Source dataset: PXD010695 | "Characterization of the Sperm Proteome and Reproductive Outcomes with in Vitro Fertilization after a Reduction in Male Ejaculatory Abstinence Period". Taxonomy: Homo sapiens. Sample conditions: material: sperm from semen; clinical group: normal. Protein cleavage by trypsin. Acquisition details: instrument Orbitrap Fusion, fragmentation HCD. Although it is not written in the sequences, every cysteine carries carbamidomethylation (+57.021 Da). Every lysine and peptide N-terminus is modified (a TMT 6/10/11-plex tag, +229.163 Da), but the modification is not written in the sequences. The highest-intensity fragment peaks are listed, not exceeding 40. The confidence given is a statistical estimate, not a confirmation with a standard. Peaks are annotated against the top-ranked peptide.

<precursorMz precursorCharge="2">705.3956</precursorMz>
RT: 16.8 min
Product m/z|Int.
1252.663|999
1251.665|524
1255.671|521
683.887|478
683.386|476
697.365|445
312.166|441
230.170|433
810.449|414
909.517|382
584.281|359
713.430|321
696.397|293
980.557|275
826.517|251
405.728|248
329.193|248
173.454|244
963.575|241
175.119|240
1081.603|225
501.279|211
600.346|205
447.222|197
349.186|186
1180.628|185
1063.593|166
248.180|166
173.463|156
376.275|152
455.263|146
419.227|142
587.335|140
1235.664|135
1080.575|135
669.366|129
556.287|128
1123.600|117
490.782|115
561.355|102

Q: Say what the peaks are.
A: 175.119 y1, 329.193 y3, 501.279 y5, 600.346 y6, 713.430 y7, 826.517 y8, 963.575 y9, 1123.600 y10, 447.222 b2, 584.281 b3, 697.365 b4, 810.449 b5, 405.728 b5++, 909.517 b6, 455.263 b6++, 980.557 b7, 490.782 b7++, 1081.603 b8, 312.166 y3-NH3, 1063.593 b8-H2O, 419.227 a2, 556.287 a3, 669.366 a4, 696.397 parent-H2O++, 230.170 intact tag

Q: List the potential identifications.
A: GCHLLVATPGR
Confidence: secure

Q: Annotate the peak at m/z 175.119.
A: m/z 175.119 is labelled y1, which refers to the last residue (R), charge 1+.

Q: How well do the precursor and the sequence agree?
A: Using the theoretical m/z of 705.3979, one obtains an error of -3.2 ppm.

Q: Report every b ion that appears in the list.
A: b2, b3, b4, b5, b6, b7 and b8.